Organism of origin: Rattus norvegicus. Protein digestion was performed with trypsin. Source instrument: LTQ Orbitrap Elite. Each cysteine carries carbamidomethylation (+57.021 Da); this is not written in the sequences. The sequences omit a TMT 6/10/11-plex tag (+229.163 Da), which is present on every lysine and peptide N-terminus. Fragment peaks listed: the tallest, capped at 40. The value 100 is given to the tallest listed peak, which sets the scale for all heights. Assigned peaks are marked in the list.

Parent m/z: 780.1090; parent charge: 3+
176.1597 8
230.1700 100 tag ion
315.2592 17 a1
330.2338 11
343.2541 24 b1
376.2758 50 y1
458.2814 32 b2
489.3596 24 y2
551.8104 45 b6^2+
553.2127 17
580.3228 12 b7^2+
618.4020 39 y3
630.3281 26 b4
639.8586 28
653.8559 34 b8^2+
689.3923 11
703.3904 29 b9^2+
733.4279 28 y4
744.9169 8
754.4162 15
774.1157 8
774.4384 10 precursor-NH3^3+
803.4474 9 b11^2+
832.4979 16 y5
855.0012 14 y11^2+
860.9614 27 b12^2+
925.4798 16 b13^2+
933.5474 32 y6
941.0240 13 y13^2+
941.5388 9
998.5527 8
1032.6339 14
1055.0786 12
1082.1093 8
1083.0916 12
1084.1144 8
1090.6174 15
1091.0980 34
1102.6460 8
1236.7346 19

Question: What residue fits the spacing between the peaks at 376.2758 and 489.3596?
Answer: They sit 113.0838 apart, and that matches leucine or isoleucine (L/I) (residue mass 113.0841).

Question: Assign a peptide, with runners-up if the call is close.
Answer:
#1 IDGDKDGFVTVDELK (confidence 0.99)

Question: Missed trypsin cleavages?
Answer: The number of missed sites is 1: after K5.